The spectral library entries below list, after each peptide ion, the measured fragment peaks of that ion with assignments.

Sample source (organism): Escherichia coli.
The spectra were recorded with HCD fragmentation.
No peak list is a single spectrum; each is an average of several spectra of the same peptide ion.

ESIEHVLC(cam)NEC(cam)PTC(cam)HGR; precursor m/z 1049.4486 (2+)
175.119 14.8% "y1"
209.139 6.0% "int(HV-28)"
232.140 29.2% "y2"
237.134 10.4% "int(HV)"
262.151 12.8%
267.109 8.2% "int(EH)"
301.782 61.7%
312.155 6.0% "b3-18"
366.177 6.5% "int(EHV)"
369.199 19.0% "y3"
529.229 6.4% "y4"
550.263 7.0%
568.272 23.7% "a5"
578.256 24.9% "b5-18"
596.266 60.2% "b5"
667.340 16.1% "a6"
677.324 16.6% "b6-18"
695.335 67.1% "b6"
727.330 43.2% "y6"
790.409 6.0% "b7-18"
808.419 24.7% "b7"
887.360 27.5% "y7"
968.450 5.8% "b8"
1016.403 9.8% "y8"
1040.441 12.6% "p-18(2+)"
1130.444 23.2% "y9"
1211.533 6.9% "b10"
1290.475 51.0% "y10"
1386.538 5.6% "y11-17"
1403.561 100.0% "y11"
1502.627 40.1% "y12"
1639.686 10.2% "y13"
Certainty: 99%

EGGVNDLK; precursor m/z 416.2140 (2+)
102.055 10.8% "a1"
110.071 13.2%
129.102 100.0% "y1-18"
130.065 9.2%
130.086 27.8% "y1-17"
133.061 7.9%
136.062 10.5%
141.066 9.7%
147.113 38.9% "y1"
157.097 8.2%
159.113 61.4%
169.061 19.0% "b2-18"
175.087 8.5%
175.119 30.4%
187.072 8.2% "b2"
199.180 12.0%
204.134 16.1%
212.103 9.3%
214.098 11.6%
230.077 10.1%
252.076 24.9%
255.145 13.6%
258.108 7.7%
260.197 30.5% "y2"
272.172 30.8%
297.156 24.5%
367.686 8.6%
375.225 10.1% "y3"
402.239 52.7%
403.233 9.2%
466.266 14.7%
472.241 10.5% "y4-17"
489.268 40.2% "y4"
501.278 17.1%
560.262 7.8%
589.324 19.7%
606.279 13.5%
645.358 8.3% "y6"
646.339 14.3%
702.386 15.5% "y7"
Certainty: 99%